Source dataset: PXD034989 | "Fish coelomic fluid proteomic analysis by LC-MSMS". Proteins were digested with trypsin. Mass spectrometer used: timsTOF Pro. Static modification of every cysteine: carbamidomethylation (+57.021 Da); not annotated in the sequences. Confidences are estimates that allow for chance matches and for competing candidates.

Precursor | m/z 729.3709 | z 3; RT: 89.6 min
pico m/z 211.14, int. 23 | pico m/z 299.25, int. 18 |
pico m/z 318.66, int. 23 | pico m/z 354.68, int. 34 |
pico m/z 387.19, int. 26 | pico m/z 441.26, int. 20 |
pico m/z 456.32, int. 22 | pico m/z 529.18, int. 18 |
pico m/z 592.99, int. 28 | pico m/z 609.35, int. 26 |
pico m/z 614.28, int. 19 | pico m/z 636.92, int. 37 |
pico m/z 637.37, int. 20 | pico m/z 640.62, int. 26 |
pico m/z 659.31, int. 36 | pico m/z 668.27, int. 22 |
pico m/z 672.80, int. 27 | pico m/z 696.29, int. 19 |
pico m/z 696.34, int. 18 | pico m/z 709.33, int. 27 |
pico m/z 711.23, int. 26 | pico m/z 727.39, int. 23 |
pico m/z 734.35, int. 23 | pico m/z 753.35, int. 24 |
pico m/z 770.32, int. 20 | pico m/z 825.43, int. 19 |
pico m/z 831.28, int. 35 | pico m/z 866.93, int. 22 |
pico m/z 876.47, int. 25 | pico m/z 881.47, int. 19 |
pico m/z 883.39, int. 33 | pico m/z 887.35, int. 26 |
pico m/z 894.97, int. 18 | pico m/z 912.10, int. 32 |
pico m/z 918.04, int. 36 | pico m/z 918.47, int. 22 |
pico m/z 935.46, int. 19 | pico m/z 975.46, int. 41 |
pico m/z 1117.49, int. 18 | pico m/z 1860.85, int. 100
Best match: LLVPLLDGTECGPSQWCLK (confidence 60%)
Measured neutral mass: 2185.091 Da
Peak labels: y5 734.35, y7 918.47, y8 975.46, y16 1860.85, y9-H2O 1117.49